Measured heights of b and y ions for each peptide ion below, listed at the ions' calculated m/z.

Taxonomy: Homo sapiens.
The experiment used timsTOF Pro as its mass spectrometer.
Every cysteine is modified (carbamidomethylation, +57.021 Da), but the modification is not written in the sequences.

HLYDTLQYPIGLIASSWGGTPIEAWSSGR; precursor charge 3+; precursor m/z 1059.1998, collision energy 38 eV
406.204 71 [y4]
501.754 83 [y9++]
517.751 90 [b8++]
592.284 16 [y5]
663.321 39 [y6]
702.339 64 [y13++]
743.372 27 [b6]
764.414 66 [b13++]
792.363 53 [y7]
799.932 62 [b14++]
843.448 100 [b15++]
871.431 51 [b7]
881.431 66 [y17++]
1002.500 45 [y9]
1008.515 55 [b18++]
1034.494 30 [b8]
1037.026 19 [b19++]
1071.553 43 [y21++]
1087.549 35 [b20++]
1103.548 70 [y10]
1160.569 27 [y11]
1217.591 72 [y12]
1385.697 56 [b25++]
1403.670 36 [y13]
1490.702 19 [y14]
1577.734 29 [y15]
1598.858 36 [b14]

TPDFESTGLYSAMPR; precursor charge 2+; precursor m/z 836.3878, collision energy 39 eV
314.135 83 [b3]
403.212 95 [y3]
474.249 80 [y4]
561.281 97 [y5]
590.246 39 [b5]
677.278 57 [b6]
724.345 63 [y6]
778.325 9 [b7]
835.347 100 [b8]
837.429 62 [y7]
894.450 46 [y8]
995.498 83 [y9]
1082.530 76 [y10]
1111.494 65 [b10]
1211.573 56 [y11]

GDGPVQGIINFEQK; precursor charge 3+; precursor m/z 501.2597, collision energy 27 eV
275.171 100 [y2]
404.214 44 [y3]
426.198 42 [b5]
551.282 50 [y4]
611.278 58 [b7]
665.325 98 [y5]
724.362 52 [b8]
778.409 79 [y6]
837.446 39 [b9]
891.493 22 [y7]
948.515 36 [y8]

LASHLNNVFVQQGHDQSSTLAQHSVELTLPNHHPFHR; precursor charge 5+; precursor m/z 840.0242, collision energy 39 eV
409.219 34 [b4]
521.260 45 [y8++]
556.299 42 [y4]
628.326 32 [y10++]
693.358 98 [y5]
749.389 41 [y12++]
750.389 33 [b7]
773.400 27 [b14++]
798.923 100 [y13++]
830.417 63 [y6]
830.913 38 [b15++]
842.439 41 [y14++]
1032.498 46 [b19++]
1041.513 40 [y8]
1089.040 58 [b20++]
1124.559 50 [b21++]
1154.597 19 [y9]
1626.823 29 [b30++]

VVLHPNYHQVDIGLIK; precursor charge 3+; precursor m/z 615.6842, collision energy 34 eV
430.302 32 [y4]
449.287 52 [b4]
511.803 46 [y9++]
543.386 77 [y5]
594.320 51 [b10++]
651.833 58 [b11++]
658.413 27 [y6]
698.883 52 [y12++]
708.375 43 [b12++]
736.886 46 [b13++]
757.482 47 [y7]
767.412 36 [y13++]
823.446 67 [b7]
823.954 75 [y14++]
885.540 100 [y8]
960.505 44 [b8]

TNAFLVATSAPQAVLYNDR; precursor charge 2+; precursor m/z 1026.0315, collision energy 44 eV
287.135 70 [b3]
434.203 66 [b4]
567.252 100 [y4]
646.356 47 [b6]
680.336 67 [y5]
717.393 34 [b7]
779.405 63 [y6]
905.473 34 [b9]
976.510 63 [b10]
1075.553 39 [y9]
1146.590 35 [y10]
1233.622 51 [y11]
1334.670 31 [y12]
1405.707 48 [y13]

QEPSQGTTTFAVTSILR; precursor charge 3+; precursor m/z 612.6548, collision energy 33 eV
258.108 8 [b2]
288.203 6 [y2]
355.161 5 [b3]
401.287 13 [y3]
442.193 10 [b4]
488.319 24 [y4]
570.252 5 [b5]
589.367 100 [y5]
627.273 10 [b6]
688.435 89 [y6]
728.321 5 [b7]
759.472 45 [y7]
789.928 9 [y15++]
829.369 10 [b8]
906.541 57 [y8]
930.416 14 [b9]
1007.588 11 [y9]
1077.485 5 [b10]
1108.636 6 [y10]
1148.522 9 [b11]
1209.684 4 [y11]
1266.705 3 [y12]

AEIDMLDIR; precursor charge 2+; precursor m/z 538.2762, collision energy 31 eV
288.203 47 [y2]
314.171 4 [b3]
403.230 8 [y3]
429.198 11 [b4]
516.314 10 [y4]
560.238 3 [b5]
647.354 51 [y5]
673.323 3 [b6]
762.381 100 [y6]
875.466 55 [y7]
1004.508 5 [y8]

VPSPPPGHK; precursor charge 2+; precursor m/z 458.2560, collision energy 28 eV
284.160 72 [b3]
535.299 80 [y5]
632.340 89 [b7]
632.352 67 [y6]
719.383 100 [y7]
816.436 50 [y8]

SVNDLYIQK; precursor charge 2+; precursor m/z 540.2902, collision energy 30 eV
275.171 17 [y2]
388.255 49 [y3]
529.262 32 [b5]
551.319 53 [y4]
664.403 70 [y5]
779.430 44 [y6]
893.473 100 [y7]

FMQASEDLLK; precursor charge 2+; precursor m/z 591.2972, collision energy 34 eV
260.197 6 [y2]
279.116 11 [b2]
373.281 21 [y3]
407.175 6 [b3]
478.212 14 [b4]
488.308 18 [y4]
565.244 6 [b5]
617.350 26 [y5]
704.383 79 [y6]
775.420 52 [y7]
809.313 5 [b7]
903.478 100 [y8]
1034.519 22 [y9]

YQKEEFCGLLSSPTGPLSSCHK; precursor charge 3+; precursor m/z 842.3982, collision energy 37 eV
284.172 3 [y2]
292.129 17 [b2]
414.705 16 [y7++]
420.224 21 [b3]
443.216 10 [y8++]
444.202 10 [y3]
493.208 16 [b7++]
493.740 13 [y9++]
521.719 11 [b8++]
531.234 26 [y4]
542.266 52 [y10++]
549.267 13 [b4]
578.261 51 [b9++]
585.782 28 [y11++]
618.266 46 [y5]
629.298 30 [y12++]
634.803 12 [b10++]
678.309 36 [b5]
678.319 21 [b11++]
685.840 21 [y13++]
721.835 21 [b12++]
731.350 12 [y6]
742.382 15 [y14++]
770.361 14 [b13++]
770.893 11 [y15++]
820.885 14 [b14++]
825.378 29 [b6]
828.403 44 [y7]
849.396 14 [b15++]
850.908 6 [y16++]
885.425 40 [y8]
897.922 6 [b16++]
924.443 16 [y17++]
954.464 10 [b17++]
985.408 19 [b7]
986.472 27 [y9]
988.964 21 [y18++]
997.980 10 [b18++]
1041.496 8 [b19++]
1042.430 26 [b8]
1053.485 12 [y19++]
1083.525 100 [y10]
1117.533 16 [y20++]
1121.511 5 [b20++]
1155.514 29 [b9]
1170.557 33 [y11]
1181.562 8 [y21++]
1257.589 38 [y12]
1268.598 12 [b10]
1355.630 19 [b11]
1370.673 8 [y13]
1442.662 10 [b12]
1540.779 3 [y15]

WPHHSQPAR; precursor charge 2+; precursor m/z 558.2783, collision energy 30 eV
343.209 100 [y3]
558.299 99 [y5]
645.289 48 [b5]
695.358 98 [y6]
832.417 30 [y7]
929.470 27 [y8]